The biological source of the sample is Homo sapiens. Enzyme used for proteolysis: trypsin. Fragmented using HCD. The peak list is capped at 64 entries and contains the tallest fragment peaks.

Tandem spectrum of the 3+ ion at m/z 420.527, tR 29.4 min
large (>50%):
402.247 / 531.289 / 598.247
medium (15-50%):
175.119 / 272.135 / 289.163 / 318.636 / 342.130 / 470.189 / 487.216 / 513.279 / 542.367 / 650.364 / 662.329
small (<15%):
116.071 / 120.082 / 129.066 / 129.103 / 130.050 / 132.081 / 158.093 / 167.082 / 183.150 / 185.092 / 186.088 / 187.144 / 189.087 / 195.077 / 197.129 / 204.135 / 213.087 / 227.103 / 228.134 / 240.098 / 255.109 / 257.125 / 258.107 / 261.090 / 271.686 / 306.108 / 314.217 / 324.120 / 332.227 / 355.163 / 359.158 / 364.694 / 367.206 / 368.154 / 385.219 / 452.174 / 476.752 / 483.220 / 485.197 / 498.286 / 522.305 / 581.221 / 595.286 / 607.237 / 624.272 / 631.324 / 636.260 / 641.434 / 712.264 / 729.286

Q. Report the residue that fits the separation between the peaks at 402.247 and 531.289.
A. The interval measures 129.042 and matches glutamate (E), residue mass 129.043.

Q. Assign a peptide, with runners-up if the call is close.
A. DPEQQMELNR, probability 99%

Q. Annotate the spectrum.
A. 158.093 = y1-NH3, 175.119 = y1, 185.092 = a2, 195.077 = b2-H2O, 213.087 = b2, 227.103 = PE internal, 228.134 = LN internal, 240.098 = EQ-H2O internal, 257.125 = QQ internal, 258.107 = EQ internal, 261.090 = ME internal, 272.135 = y2-NH3, 289.163 = y2, 324.120 = b3-H2O, 342.130 = b3, 355.163 = PEQ internal, 385.219 = y3-NH3, 402.247 = y3, 452.174 = b4-H2O, 470.189 = b4, 483.220 = PEQQ internal, 513.279 = y4-H2O, 531.289 = y4, 581.221 = b5-NH3, 598.247 = b5, 662.329 = y5, 712.264 = b6-NH3, 729.286 = b6